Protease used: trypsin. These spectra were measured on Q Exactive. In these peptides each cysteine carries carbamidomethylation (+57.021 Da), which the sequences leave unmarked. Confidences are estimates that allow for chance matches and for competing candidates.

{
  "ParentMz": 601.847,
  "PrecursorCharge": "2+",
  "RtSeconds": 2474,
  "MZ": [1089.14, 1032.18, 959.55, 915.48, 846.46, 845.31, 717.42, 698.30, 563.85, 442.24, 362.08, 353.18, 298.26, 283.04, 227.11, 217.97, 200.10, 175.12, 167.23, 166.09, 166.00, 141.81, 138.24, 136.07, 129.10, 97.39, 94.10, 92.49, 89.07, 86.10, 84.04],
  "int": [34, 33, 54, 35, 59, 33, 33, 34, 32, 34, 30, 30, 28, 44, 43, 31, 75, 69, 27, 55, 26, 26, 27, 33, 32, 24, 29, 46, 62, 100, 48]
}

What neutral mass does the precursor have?
First m/z − 1.00728, then × 2: 1201.679 Da.

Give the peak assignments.
y1 +R 175.12
y7 717.42
y8 +E 846.46
y9 +L 959.55
b9 915.48
b2-17 227.11
imm(E-18) 84.04
imm(L/I) 86.10

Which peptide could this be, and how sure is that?
1. SRLEASSLALR (99%)

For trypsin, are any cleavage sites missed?
Yes, 1; the enzyme did not cut after R2.

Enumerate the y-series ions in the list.
y1, y7, y8 and y9.

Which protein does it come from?
IQ motif containing GTPase activating protein 2 (IQGAP2, A0A671TM12), residues 1131 to 1141.